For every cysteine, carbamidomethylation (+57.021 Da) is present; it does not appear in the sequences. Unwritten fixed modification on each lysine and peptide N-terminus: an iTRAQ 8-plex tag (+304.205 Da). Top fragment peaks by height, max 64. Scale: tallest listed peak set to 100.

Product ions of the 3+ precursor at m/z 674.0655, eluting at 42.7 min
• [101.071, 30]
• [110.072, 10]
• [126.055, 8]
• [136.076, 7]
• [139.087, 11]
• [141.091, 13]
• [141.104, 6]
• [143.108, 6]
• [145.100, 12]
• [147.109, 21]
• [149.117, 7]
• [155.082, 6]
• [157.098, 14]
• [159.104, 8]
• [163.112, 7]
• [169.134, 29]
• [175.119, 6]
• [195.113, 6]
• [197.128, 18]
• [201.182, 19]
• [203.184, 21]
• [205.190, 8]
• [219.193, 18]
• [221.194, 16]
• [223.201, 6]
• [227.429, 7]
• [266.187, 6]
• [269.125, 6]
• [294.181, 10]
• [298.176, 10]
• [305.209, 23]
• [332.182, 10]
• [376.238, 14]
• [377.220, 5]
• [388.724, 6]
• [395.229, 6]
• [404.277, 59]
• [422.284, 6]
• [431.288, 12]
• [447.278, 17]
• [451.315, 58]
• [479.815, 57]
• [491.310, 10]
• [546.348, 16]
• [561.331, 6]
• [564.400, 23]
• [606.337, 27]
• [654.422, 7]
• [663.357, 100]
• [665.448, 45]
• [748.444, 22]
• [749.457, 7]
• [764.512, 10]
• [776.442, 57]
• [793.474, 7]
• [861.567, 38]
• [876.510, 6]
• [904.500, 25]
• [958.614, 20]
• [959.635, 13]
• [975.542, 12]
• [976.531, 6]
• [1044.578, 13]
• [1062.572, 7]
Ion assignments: 451.315 [y1]; 564.400 [y2]; 665.448 [y3]; 764.512 [y4]; 861.567 [y5]; 431.288 [y5 2+]; 958.614 [y6]; 479.815 [y6 2+]; 404.277 [b1]; 491.310 [b2]; 606.337 [b3]; 663.357 [b4]; 776.442 [b5]; 904.500 [b6]; 975.542 [b7]; 1062.572 [b8]; 422.284 [y5-H2O 2+]; 748.444 [a5]; 876.510 [a6]; 169.134 [PV-CO internal]; 195.113 [PP internal]; 197.128 [PV internal]; 294.181 [PPV internal]; 298.176 [PVT internal]; 395.229 [PPVT internal]; 101.071 [immonium Q]; 305.209 [tag ion]
Leading candidate: VSDGLQASPPVTLK (confident)
PTMs: only the fixed ones
Formula: C76[13C]14H154N22[15N]2O27
Calculated monoisotopic mass: 2019.1826 Da
Explained intensity: 66%
Backbone bonds with an ion: 13 of 13
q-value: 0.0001
Neutral mass: 2019.175 Da
Order not fixed by the main ion series: none

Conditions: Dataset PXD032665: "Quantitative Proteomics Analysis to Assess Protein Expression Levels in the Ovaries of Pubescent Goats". Sample species: Capra hircus. Conditions of this sample: strain: Anhui white goat; material: ovary; itraq mix: prepubertal and pubertal ovaries. The proteins underwent trypsin digestion. The spectra were recorded on Q Exactive HF.